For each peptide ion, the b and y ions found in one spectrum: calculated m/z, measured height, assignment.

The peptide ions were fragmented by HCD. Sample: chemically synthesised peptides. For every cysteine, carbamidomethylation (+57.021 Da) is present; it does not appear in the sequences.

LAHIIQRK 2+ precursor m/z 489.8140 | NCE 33
(397.7534 | 100) <y6++>
(544.3566 | 79) <y4>
(657.4406 | 78) <y5>
(322.1874 | 56) <b3>
(433.2720 | 29) <y7++>
(794.4995 | 16) <y6>
(431.2725 | 13) <y3>
(147.1128 | 9) <y1>
(435.2714 | 9) <b4>
(185.1284 | 5) <b2>
(865.5366 | 4) <y7>
(303.2139 | 3) <y2>
(416.7612 | 3) <b7++>
(548.3555 | 1) <b5>

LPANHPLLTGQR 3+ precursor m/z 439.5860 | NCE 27
(602.3333 | 100) <y11++>
(784.4676 | 43) <y7>
(574.3307 | 33) <y5>
(553.8069 | 28) <y10++>
(461.2467 | 24) <y4>
(392.7374 | 23) <y7++>
(315.6715 | 12) <b6++>
(211.1441 | 8) <b2>
(360.1990 | 8) <y3>
(518.2883 | 8) <y9++>
(687.4148 | 8) <y6>
(372.2136 | 6) <b7++>
(533.2831 | 6) <b5>
(396.2242 | 5) <b4>
(630.3358 | 4) <b6>
(175.1190 | 3) <y1>
(743.4199 | 3) <b7>
(921.5265 | 3) <y8>
(231.1270 | 2) <y4++>

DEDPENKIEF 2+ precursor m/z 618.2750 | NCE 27
(245.0768 | 100) <b2>
(438.7267 | 95) <y7++>
(166.0863 | 93) <y1>
(876.4462 | 75) <y7>
(360.1038 | 65) <b3>
(941.4211 | 48) <b8>
(1070.4636 | 39) <b9>
(991.4731 | 20) <y8>
(496.2402 | 17) <y8++>
(828.3370 | 17) <b7>
(295.1288 | 14) <y2>
(650.3508 | 14) <y5>
(700.2421 | 8) <b6>
(779.3934 | 8) <y6>
(536.3079 | 7) <y4>
(535.7355 | 6) <b9++>
(586.1991 | 5) <b5>
(414.6721 | 4) <b7++>
(457.1565 | 3) <b4>
(471.2142 | 3) <b8++>
(408.2129 | 2) <y3>

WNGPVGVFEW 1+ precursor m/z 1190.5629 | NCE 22
(890.4407 | 100) <y8>
(986.4730 | 62) <b9>
(710.3621 | 39) <b7>
(833.4192 | 23) <y7>
(554.2722 | 22) <b5>
(857.4304 | 22) <b8>
(1004.4836 | 9) <y9>
(637.2980 | 6) <y5>